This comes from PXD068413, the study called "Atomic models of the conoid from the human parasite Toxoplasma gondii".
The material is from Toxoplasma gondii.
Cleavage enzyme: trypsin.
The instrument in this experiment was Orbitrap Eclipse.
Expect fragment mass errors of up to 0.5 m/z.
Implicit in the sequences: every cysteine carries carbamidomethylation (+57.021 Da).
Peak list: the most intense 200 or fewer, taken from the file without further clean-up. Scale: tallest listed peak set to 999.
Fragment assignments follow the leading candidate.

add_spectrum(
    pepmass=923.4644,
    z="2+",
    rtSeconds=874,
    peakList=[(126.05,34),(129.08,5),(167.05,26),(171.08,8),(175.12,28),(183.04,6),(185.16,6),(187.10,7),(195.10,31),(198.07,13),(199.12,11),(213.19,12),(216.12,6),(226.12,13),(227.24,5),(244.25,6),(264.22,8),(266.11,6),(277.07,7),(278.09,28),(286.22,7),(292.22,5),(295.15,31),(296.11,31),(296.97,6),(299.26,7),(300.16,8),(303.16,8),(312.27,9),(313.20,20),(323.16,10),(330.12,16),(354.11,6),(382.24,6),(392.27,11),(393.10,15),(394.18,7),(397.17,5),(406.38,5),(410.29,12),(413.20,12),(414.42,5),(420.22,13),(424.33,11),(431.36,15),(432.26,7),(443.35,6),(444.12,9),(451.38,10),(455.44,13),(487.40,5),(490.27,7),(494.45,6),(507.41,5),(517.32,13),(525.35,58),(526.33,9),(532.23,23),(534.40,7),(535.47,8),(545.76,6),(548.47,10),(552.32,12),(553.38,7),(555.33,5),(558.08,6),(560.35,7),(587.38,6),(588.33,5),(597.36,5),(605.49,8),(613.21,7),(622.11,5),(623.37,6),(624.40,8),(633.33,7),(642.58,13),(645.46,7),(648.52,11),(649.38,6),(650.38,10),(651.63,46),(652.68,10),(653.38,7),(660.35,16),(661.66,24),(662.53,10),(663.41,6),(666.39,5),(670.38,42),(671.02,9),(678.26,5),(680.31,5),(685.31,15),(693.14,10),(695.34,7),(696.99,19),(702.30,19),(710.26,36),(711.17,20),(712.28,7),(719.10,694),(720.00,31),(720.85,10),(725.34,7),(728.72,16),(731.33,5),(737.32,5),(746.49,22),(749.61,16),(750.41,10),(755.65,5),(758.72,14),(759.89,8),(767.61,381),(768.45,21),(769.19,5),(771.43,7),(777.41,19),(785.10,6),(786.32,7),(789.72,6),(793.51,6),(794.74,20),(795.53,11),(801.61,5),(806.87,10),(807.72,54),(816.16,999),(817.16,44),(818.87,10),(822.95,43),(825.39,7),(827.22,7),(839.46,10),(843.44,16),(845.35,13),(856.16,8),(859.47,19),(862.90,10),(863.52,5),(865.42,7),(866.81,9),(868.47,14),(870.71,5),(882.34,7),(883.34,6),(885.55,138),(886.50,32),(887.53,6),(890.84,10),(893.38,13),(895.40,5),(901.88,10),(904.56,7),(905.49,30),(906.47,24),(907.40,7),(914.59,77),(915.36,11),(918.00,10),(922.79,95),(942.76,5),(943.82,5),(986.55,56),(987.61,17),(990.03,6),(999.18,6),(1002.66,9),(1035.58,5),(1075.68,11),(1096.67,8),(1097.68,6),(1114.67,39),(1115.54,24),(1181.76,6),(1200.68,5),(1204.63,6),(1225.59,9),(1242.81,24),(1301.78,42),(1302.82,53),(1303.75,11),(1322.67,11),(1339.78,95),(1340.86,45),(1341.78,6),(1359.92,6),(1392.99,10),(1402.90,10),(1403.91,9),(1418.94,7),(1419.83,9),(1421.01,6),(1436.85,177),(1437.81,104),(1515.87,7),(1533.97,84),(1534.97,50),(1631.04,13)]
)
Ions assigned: y14++ = 816.16 | y12++ = 719.10 | y13++ = 767.61 | y12 = 1436.85 | y7 = 885.55 | y12 isotope = 1437.81 | y11 = 1339.78 | y13 = 1533.97 | p-H2O++ = 914.59 | y8 = 986.55 | y13 isotope = 1534.97 | y11 isotope = 1340.86 | y11++ = 670.38 | y9 = 1114.67 | y7 isotope = 886.50 | b3-H2O = 295.15 | y1 = 175.12 | y9 isotope = 1115.54 | y10 = 1242.81 | y4 = 532.23 | b3 = 313.20 | y8 isotope = 987.61
Top hit: QSPPPPQQTPQQTQQR
Confidence in the match: confident, 99%
Runners-up: none in contention
Modifications: none | Formula: C77H124N26O27 | Theoretical neutral mass: 1844.9129 Da | Precursor error: +0.7 ppm | Bond coverage: 10 of 15